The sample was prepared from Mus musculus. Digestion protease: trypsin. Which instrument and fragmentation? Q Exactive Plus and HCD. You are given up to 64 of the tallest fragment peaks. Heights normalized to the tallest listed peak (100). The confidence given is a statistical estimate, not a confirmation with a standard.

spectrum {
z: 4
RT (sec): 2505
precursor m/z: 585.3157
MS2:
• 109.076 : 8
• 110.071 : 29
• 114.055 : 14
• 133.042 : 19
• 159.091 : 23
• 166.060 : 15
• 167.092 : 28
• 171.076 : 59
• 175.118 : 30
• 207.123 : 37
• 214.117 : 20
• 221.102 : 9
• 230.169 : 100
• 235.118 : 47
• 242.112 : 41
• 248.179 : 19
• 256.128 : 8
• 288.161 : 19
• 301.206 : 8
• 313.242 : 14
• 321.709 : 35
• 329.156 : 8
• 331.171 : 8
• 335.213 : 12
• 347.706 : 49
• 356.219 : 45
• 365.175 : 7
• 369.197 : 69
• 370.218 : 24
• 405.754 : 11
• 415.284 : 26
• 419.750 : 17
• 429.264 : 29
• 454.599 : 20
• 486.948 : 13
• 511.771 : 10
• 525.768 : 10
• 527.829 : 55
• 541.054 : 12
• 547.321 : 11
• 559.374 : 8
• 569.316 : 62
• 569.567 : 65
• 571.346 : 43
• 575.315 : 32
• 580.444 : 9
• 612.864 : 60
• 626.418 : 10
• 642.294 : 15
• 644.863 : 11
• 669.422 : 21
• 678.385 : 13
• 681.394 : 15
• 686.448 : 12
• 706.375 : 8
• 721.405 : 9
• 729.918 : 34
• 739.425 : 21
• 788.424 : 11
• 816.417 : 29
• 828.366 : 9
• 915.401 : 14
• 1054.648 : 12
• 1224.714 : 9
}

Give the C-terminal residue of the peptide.
The residue is arginine (R).

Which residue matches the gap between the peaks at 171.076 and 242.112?
A difference of 71.036 is observed; it matches alanine (A), residue mass 71.037.

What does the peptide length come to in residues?
Residues: 18.

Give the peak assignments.
110.071 is imm(H); 114.055 is b(1); 133.042 is imm(C(cam)); 171.076 is b(2); 175.118 is y(1); 214.117 is a(3); 230.169 is cleaved tag; 242.112 is b(3); 256.128 is SPA internal; 335.213 is y(4)-NH3++; 525.768 is b(8)++; 527.829 is y(8)++; 569.316 is parent-CH4SO++++; 569.567 is parent-CH4SO++++ M+1; 571.346 is y(9)++; 575.315 is C[+57.0215]GK[+229.1629] internal; 612.864 is y(10)-CH4SO++; 644.863 is y(10)++; 669.422 is y(4)-NH3; 686.448 is y(4); 788.424 is a(6); 816.417 is b(6); 1054.648 is y(8); 1224.714 is y(10)-CH4SO

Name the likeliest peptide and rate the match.
  [+42.0106]-AGAC[+57.0215]GK[+229.1629]PHM[+15.9949]SPASLPGK[+229.1629]R (99%)

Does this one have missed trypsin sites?
1; cleavage was missed after K17.